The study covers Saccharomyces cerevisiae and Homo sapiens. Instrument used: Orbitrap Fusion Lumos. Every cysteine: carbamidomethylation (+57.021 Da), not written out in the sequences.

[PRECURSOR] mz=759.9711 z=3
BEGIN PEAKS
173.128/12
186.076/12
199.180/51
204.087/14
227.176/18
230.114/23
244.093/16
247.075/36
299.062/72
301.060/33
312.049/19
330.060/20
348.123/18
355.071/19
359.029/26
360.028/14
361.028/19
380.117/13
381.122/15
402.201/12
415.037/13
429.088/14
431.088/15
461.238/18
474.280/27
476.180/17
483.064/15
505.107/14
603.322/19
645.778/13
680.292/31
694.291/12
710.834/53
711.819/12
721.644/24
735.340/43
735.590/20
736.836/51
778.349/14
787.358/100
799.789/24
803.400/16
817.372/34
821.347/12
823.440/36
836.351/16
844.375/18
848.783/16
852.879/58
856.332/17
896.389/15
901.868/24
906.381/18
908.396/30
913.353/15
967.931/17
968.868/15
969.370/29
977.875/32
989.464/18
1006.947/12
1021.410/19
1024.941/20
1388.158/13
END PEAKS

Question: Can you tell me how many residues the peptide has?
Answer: 21 residues long.

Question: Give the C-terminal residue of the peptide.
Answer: K, that is, lysine.

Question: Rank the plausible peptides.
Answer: {"MDTQMTLS[+79.9663]GDEGEAEEGGGRK": "98%"}

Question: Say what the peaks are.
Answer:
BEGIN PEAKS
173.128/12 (unknown)
186.076/12 (unknown)
199.180/51 (unknown)
204.087/14 (unknown)
227.176/18 (unknown)
230.114/23 (unknown)
244.093/16 (int EGG)
247.075/36 (b2)
299.062/72 (unknown)
301.060/33 (unknown)
312.049/19 (unknown)
330.060/20 (unknown)
348.123/18 (b3)
355.071/19 (unknown)
359.029/26 (unknown)
360.028/14 (unknown)
361.028/19 (unknown)
380.117/13 (unknown)
381.122/15 (unknown)
402.201/12 (y8(2+))
415.037/13 (unknown)
429.088/14 (unknown)
431.088/15 (unknown)
461.238/18 (unknown)
474.280/27 (y5)
476.180/17 (b4)
483.064/15 (unknown)
505.107/14 (unknown)
603.322/19 (y6)
645.778/13 (y13(2+))
680.292/31 (y14-H3PO4(2+))
694.291/12 (unknown)
710.834/53 (unknown)
711.819/12 (unknown)
721.644/24 (unknown)
735.340/43 (unknown)
735.590/20 (unknown)
736.836/51 (y15-H3PO4(2+))
778.349/14 (unknown)
787.358/100 (y16-H3PO4(2+))
799.789/24 (unknown)
803.400/16 (y8)
817.372/34 (unknown)
821.347/12 (b7)
823.440/36 (unknown)
836.351/16 (y16(2+))
844.375/18 (unknown)
848.783/16 (unknown)
852.879/58 (y17-H3PO4(2+))
856.332/17 (unknown)
896.389/15 (unknown)
901.868/24 (y17(2+))
906.381/18 (unknown)
908.396/30 (unknown)
913.353/15 (unknown)
967.931/17 (unknown)
968.868/15 (unknown)
969.370/29 (unknown)
977.875/32 (unknown)
989.464/18 (y10)
1006.947/12 (unknown)
1021.410/19 (unknown)
1024.941/20 (y20-H3PO4(2+))
1388.158/13 (unknown)
END PEAKS

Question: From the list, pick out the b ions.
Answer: b2, b3, b4 and b7.

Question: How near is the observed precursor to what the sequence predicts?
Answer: Error -0.5 ppm vs. calculated m/z 759.9715.